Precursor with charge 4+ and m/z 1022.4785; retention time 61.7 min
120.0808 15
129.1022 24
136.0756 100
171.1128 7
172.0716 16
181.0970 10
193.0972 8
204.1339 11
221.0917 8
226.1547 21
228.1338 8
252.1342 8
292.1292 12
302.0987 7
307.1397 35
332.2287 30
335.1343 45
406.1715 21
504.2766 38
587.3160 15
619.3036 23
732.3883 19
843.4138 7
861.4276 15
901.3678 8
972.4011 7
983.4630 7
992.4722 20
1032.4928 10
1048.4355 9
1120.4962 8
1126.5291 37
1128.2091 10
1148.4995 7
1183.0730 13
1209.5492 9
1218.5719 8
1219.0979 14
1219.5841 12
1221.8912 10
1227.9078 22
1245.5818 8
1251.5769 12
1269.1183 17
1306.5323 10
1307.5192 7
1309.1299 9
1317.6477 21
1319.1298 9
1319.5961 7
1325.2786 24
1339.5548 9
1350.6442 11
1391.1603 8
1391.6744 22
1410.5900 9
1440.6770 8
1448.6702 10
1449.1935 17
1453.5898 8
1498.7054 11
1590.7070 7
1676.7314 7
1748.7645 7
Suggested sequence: (+43.01)-AGYAGEDC(+57.02)PKVDFPTAIGMVVERDDGSTLMEIDGDKGK
P(correct): 99%
Mods: carbamylation on the N-terminus and carbamidomethylation on C8 | Formula: C172H272N46O63S3 | Explained intensity: 72% | Cleavages seen: 19 of 37 | Source protein: Actin-like protein 6A (ACTL6A, O96019) | Order not shown by the fragments: A1-G2, G5-V11, G18-M19, V20-D25, G26-L29, G34-D35, G37-K38
Explained peaks:
204.13 y2
332.23 y3
504.28 y5
619.30 y6
732.39 y7
861.43 y8
992.47 y9
1350.64 y13
1032.49 y19++
1126.53 y21++
1183.07 y22++
1218.57 y23++
1269.12 y24++
1317.65 y25++
1391.16 y26++
1448.67 y27++
1227.91 y34+++
1251.58 y35+++
172.07 b2
335.13 b3
406.17 b4
1306.53 b12
1453.59 b13
129.10 y1-H2O
843.41 y8-H2O
1309.13 y25-NH3++
1245.58 b23-NH3++
307.14 a3
171.11 int(IG)
193.10 int(GY-CO)
221.09 int(GY)
226.15 int(PK)
292.13 int(GYA)
302.10 int(GED)
587.32 int(PKVDF)
120.08 Imm-F
136.08 Imm-Y

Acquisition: The sample was taken from Homo sapiens. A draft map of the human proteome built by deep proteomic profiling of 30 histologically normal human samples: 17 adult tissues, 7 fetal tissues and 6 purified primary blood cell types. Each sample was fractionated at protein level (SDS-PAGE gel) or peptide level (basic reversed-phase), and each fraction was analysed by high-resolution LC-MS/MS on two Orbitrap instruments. Sample details: clinical group: histologically normal; time: fetal; material: testis; extract: basic reversed-phase peptide fractionation; method: basic reversed-phase fractionation, LTQ Orbitrap Elite; fraction: 06. Proteins were proteolysed with trypsin. Frag. method: HCD.